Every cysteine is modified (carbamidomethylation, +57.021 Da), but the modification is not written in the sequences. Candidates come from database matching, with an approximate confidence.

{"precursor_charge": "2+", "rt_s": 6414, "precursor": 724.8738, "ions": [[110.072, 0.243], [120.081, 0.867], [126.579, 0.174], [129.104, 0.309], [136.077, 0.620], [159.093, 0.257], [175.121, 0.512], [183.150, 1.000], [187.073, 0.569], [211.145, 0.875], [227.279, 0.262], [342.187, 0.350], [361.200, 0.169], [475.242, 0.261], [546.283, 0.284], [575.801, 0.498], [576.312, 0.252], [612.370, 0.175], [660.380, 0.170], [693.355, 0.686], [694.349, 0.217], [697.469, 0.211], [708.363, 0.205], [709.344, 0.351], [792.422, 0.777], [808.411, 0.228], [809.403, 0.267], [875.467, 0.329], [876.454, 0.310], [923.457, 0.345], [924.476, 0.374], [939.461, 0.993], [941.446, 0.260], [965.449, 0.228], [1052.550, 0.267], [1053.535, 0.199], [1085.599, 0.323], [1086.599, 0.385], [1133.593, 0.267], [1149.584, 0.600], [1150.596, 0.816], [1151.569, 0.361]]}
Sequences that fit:
1. EGLPLM[Oxidation]VFANWR	0.99
Chemical formula: C67H101N17O17S; Monoisotopic mass: 1447.7282 Da; Error: +3.3 ppm; Explained intensity: 46%; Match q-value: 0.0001; Taxon: Homo sapiens; Measured neutral mass: 1447.733 Da; Residues the ladder does not order: E1-G2
Fragment matches: {"120.081": "imm F", "159.093": "imm W", "175.121": "y(1)", "187.073": "b(2)", "361.200": "y(2)", "475.242": "y(3)", "546.283": "y(4)", "693.355": "y(5)", "792.422": "y(6)", "939.461": "y(7)", "1052.550": "y(8)", "1085.599": "y(9)-CH4SO", "1086.599": "y(9)-CH4SO isotope", "1149.584": "y(9)", "1150.596": "y(9) isotope"}

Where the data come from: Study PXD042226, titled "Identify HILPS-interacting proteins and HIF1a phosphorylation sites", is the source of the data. Material from Homo sapiens was analysed. Proteolysis was carried out with trypsin. Mass spectrometer: Q Exactive. Fragmentation method: HCD.